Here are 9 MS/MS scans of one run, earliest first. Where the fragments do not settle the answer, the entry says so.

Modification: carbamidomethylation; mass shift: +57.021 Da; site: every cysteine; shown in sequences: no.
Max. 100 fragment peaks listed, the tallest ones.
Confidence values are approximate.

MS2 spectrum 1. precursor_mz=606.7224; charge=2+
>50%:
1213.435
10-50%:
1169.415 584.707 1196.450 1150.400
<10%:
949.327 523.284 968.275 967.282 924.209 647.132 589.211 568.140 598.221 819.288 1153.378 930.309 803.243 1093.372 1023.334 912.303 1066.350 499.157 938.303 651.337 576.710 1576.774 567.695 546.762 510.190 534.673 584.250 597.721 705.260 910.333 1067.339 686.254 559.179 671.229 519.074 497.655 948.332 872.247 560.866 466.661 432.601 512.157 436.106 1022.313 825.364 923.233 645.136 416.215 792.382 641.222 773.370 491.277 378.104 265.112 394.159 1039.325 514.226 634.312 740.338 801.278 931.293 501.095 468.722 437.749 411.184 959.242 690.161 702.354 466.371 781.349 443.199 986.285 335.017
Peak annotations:
y4 523.284
y5 651.337
y6 819.288
y7 948.332
b3 394.159
b5 690.161
b7 967.282
b8 1066.350
y5-NH3 634.312
y6-H2O 801.278
y7-H2O 930.309
y7-NH3 931.293
y8-H2O 1093.372
parent-H2O^2+ 597.721
parent-NH3^2+ 598.221
Interpretation: TYEDQYNVK with an iron(III) ion in place of three protons (+52.911 Da); the site is not settled
Conf.: 40%
Other possibilities: another sequence or form (confidence 60%)

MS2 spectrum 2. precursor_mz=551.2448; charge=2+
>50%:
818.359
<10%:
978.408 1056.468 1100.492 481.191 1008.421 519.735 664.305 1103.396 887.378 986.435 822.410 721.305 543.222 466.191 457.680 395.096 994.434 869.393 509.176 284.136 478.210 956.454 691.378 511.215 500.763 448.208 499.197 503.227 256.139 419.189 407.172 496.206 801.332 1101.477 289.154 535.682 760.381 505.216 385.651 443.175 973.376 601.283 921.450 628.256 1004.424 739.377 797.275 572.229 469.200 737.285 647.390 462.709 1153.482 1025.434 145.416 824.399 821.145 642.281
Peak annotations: none made
Interpretation: none found

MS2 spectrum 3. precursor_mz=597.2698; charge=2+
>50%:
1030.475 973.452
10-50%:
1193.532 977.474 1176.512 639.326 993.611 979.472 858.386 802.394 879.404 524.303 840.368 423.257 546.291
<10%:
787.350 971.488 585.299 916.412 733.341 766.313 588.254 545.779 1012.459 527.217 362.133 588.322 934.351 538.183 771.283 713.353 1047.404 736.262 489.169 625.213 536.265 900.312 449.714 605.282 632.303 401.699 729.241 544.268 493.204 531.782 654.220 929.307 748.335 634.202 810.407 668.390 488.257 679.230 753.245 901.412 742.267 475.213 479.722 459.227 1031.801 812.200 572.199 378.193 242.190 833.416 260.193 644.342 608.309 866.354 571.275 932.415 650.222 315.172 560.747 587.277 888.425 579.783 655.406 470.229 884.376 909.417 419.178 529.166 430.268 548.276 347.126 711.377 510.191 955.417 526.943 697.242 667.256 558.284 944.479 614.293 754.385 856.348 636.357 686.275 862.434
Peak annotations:
y2 260.193
y3 423.257
y4 524.303
y5 639.326
y6 802.394
y6^2+ 401.699
y8 973.452
y9 1030.475
b7 771.283
b8 934.351
y7-H2O^2+ 449.714
y9-H2O 1012.459
b5-NH3 538.183
parent 1193.532
Interpretation: YGGNYDTYIK
Conf.: 99%

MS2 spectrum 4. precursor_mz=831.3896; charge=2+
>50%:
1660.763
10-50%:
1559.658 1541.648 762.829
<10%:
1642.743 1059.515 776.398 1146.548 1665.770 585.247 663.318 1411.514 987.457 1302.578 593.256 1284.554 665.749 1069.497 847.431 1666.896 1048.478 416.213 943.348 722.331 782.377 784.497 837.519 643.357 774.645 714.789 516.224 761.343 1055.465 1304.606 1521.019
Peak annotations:
y5 663.318
y6 776.398
y7 847.431
y9 1059.515
y10 1146.548
y12 1304.606
b5 516.224
b6-H2O 585.247
Interpretation: IDESASPDAIQTVCR
Conf.: 90%

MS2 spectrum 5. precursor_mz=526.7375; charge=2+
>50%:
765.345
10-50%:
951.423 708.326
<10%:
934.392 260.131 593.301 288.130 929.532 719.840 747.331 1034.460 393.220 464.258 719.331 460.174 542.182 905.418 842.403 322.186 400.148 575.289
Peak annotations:
y2 322.186
y3 393.220
y4 464.258
y5 593.301
y6 708.326
y7 765.345
y8 951.423
b2 288.130
b4 460.174
y5-H2O 575.289
y7-H2O 747.331
y8-NH3 934.392
Interpretation: TWGDEAAFR
Conf.: 99%

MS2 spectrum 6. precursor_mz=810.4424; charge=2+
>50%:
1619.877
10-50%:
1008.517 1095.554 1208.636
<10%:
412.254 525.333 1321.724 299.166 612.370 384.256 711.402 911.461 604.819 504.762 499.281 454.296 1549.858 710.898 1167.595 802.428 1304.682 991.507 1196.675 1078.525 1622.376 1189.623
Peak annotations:
y8 911.461
y9 1008.517
y9^2+ 504.762
y10 1095.554
y11 1208.636
y11^2+ 604.819
y12 1321.724
y13^2+ 710.898
b3 299.166
b4 412.254
b5 525.333
b6 612.370
y9-NH3 991.507
y10-NH3 1078.525
y12-NH3 1304.682
a4 384.256
parent 1619.877
y13^2+ iso1 711.402
Interpretation: AQVLISPTGDVINHR
Conf.: 90%

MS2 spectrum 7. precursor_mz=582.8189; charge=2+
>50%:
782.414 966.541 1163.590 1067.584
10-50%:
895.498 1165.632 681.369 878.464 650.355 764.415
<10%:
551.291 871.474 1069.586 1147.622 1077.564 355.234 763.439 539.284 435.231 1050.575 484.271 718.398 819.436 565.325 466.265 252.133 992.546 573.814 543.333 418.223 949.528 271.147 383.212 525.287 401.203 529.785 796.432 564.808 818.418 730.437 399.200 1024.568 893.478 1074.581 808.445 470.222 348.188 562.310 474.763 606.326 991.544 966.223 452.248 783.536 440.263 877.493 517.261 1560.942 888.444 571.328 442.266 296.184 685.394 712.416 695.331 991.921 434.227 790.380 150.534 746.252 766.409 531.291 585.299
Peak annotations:
y4 551.291
y5 650.355
y6 763.439
y7 878.464
y8 991.544
b4 401.203
y9-H2O 1074.581
parent-NH3^2+ 573.814
y8 iso1 992.546
Interpretation: ATLDLVYNVR via the M+1 peak
Conf.: 70%
Other possibilities: another sequence or form (confidence 30%)

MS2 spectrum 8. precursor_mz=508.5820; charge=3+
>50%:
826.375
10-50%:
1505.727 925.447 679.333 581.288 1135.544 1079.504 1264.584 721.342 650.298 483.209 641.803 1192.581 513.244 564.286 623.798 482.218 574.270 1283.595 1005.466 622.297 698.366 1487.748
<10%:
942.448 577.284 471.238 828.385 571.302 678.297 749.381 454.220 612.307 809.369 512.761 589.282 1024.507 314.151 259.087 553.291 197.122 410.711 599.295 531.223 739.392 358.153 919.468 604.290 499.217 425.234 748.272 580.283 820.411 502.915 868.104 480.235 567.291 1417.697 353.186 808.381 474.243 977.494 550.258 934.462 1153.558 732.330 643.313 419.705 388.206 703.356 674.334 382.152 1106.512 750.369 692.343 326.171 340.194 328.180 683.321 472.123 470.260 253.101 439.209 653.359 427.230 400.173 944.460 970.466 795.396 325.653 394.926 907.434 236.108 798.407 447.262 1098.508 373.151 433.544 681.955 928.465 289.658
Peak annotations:
y4 427.230
y5 564.286
y7 826.375
y8 925.447
y9 1024.507
y9^2+ 512.761
y10 1153.558
y10^2+ 577.284
y11^2+ 641.803
b5 599.295
b6 698.366
b11^2+ 674.334
y7-H2O 808.381
y8-H2O 907.434
y8-H2O^2+ 454.220
y10-H2O 1135.544
y11-H2O 1264.584
b3-H2O 353.186
b4-H2O 482.218
b4-NH3 483.209
b5-H2O 581.288
b8-H2O 942.448
b9-H2O 1079.504
b10-H2O 1192.581
a5 571.302
parent-NH3^3+ 502.915
HLH internal 388.206
FDHL internal 513.244
Interpretation: QLEEVVFDHLHAS
Conf.: 99%

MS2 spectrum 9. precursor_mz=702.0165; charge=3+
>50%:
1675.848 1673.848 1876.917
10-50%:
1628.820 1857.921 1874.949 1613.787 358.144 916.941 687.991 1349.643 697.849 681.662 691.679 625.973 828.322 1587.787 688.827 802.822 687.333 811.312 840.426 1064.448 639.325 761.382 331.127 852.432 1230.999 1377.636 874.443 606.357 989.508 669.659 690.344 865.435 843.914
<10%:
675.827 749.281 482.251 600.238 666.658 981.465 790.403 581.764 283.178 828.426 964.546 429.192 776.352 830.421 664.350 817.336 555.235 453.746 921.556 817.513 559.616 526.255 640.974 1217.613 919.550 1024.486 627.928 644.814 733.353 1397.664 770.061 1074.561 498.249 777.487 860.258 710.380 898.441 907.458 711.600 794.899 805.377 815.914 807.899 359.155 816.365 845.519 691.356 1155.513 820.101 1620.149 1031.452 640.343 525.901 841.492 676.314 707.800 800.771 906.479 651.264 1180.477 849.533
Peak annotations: none made
Interpretation: not identified

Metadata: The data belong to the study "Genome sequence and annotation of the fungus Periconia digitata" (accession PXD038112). The sample under study is from Periconia digitata. Proteomic data were generated to support genome annotation of the fungus Periconia digitata, grown in several liquid media. Mycelium proteins were extracted sequentially with different buffers and analysed by LC-MS/MS. The sample: strain: Y3 (CNCM I-4278); material: mycelium. Peptides were produced with trypsin as the protease. The experiment used timsTOF Pro as its mass spectrometer.